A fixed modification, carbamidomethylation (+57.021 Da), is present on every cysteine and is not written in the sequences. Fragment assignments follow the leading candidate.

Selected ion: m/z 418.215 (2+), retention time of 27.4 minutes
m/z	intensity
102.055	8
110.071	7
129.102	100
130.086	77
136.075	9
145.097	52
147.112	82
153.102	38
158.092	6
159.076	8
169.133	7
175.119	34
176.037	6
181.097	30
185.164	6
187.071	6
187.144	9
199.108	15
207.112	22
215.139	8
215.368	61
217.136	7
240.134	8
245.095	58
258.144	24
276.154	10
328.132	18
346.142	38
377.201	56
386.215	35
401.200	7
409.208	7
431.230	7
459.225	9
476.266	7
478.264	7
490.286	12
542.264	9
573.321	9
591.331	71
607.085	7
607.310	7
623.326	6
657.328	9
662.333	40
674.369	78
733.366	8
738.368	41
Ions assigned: {"147.112": "y1 +K", "276.154": "y2 +E", "377.201": "y3 +T", "490.286": "y4 +I", "591.331": "y5 +T", "738.368": "y6 +M(ox)", "245.095": "b2 +PM(ox)", "346.142": "b3 +T", "459.225": "b4 +I", "129.102": "y1-H2O", "130.086": "y1-NH3", "258.144": "y2-H2O", "573.321": "y5-H2O", "674.369": "y6-CH4SO", "181.097": "b2-CH4SO", "328.132": "b3-H2O", "542.264": "b5-H2O", "431.230": "a4", "386.215": "p-CH4SO^2", "409.208": "p-H2O^2", "187.144": "int. TI-CO", "215.139": "int. TI", "102.055": "imm(E)"}
Proposed peptide: PM(ox)TITEK
Assignment confidence: high, 99%
Modified residues: oxidation on M2; Chemical formula: C35H62N8O13S; Intensity explained: 67%; Bonds covered: 6 of 6

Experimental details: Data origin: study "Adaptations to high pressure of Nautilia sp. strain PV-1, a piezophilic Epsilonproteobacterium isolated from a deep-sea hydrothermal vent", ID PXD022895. Organism of origin: Nautilia sp. PV-1. The study examines how hydrostatic pressure affects protein expression in a piezophilic, thermophilic, chemolithoautotrophic deep-sea vent bacterium. Cells were grown in a high-pressure continuous culture at high pressure (20 MPa) and low pressure, and in low-pressure batch culture, and compared by label-free spectral-counting proteomics with two biological and two technical replicates. Experimental condition: strain: PV-1; material: cells; genome: NZ_CP026530. Proteins were proteolysed with trypsin. Acquisition was done on Q Exactive HF.